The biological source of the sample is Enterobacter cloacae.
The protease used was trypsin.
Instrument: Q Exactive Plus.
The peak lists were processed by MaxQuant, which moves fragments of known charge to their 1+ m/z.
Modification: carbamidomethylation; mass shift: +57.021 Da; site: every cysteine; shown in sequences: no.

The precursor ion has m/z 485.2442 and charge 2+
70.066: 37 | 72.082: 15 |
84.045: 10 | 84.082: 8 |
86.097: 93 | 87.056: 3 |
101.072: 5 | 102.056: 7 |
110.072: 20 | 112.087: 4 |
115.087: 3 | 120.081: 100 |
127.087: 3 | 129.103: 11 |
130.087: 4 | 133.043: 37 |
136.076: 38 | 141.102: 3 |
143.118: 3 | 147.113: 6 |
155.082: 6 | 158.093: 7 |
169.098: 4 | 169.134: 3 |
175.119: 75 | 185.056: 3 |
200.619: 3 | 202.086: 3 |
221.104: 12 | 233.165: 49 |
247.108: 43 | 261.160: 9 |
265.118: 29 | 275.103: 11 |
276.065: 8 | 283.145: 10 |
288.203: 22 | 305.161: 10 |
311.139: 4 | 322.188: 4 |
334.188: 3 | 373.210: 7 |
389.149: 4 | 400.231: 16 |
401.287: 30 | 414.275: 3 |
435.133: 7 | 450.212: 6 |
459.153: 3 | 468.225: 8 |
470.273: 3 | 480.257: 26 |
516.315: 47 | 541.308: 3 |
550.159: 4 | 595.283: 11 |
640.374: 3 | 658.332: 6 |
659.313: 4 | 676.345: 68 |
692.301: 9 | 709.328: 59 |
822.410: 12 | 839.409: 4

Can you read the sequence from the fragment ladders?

The precursor's neutral mass is 968.474 Da, given m/z 485.2442 and charge 2+.

y fragments, read from the C-terminus, starting with one water and one proton (19.018):
y1 175.119: +156.101 = R
y2 322.188: +147.069 = F
y4 480.257: +158.069 = maybe A + S, or G + T; order not shown
y5 595.283: +115.026 = D
y6 709.328: +114.045 = N
y7 822.410: +113.082 = L/I
Interval from the last y ion to the full peptide (MH+): 147.07 = F

What the steps support is FLND<158.069>FR; they leave the rest open. Each L may be isoleucine.

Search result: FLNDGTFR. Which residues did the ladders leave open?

- GT: calculated 158.069, observed 158.069
Whole peptide: calculated 968.472 Da, measured 968.474.

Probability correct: 99%
Assigned peaks: {"y1": 175.119, "y2": 322.188, "y4": 480.257, "y5": 595.283, "y6": 709.328, "y7": 822.410, "b2": 261.160, "y1-NH3": 158.093, "y2-NH3": 305.161, "y6-NH3": 692.301, "a2": 233.165, "imm L/I": 86.097, "imm N": 87.056, "imm R-NH3": 112.087, "imm F": 120.081}